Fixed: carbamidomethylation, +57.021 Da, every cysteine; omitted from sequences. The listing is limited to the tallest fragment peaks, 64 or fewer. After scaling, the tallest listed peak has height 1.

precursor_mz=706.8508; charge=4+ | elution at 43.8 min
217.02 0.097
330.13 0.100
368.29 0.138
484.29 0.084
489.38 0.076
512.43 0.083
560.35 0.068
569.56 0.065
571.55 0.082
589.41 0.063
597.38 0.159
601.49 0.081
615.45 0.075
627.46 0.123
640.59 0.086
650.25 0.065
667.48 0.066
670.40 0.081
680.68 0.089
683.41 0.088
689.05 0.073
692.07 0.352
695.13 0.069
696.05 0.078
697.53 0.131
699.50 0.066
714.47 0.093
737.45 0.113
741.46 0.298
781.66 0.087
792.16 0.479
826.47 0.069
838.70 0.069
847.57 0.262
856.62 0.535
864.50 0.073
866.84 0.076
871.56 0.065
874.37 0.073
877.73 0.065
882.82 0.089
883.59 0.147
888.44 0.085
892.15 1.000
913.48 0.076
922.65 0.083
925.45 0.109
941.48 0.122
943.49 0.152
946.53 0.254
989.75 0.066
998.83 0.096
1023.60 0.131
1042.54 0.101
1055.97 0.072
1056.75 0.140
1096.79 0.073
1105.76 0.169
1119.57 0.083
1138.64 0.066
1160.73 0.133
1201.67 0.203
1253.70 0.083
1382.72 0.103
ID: SELATIVDNVAETVEDDTGKTFGGTVR
ID confidence: 99%
Mods: none
Precursor mass error: -1.2 ppm
Intensity explained: 63%
Bond coverage: 18 of 26
Observed mass: 2823.374 Da
Order taken from the database: A4-I6, G19-K20, T21-F22, G23-R27
Peak identities:
217.02  b2
330.13  b3
484.29  b5-H2O
489.38  y5
512.43  y10^2
571.55  y16^3
597.38  b6-H2O
615.45  b6
627.46  y12^2
692.07  y13^2
714.47  b7
737.45  y7
741.46  y14^2
792.16  y15^2
847.57  y16-H2O^2 or y8-H2O
856.62  y16^2
892.15  y17^2
913.48  y26^3
922.65  y9
925.45  b9-H2O
941.48  y18^2
943.49  b9
998.83  y19^2
1023.60  y10
1042.54  b10
1055.97  y20^2
1105.76  y21^2
1138.64  y11
1253.70  y12
1382.72  y13

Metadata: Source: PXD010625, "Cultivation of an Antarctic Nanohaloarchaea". The sample: run type: fraction series; organism: Candidatus Nanohaloarchaeum antarcticus with Halorubrum lacusprofundi (enrichment co-culture); material: cells (whole cell protein extract); extract: SDS-PAGE gel slice, in-gel trypsin digest; fraction: gel slice 52-95 kDa. Proteolysis: trypsin. Instrument | Orbitrap Fusion Lumos. Fragments were measured at unit resolution, so match them within 0.5 m/z.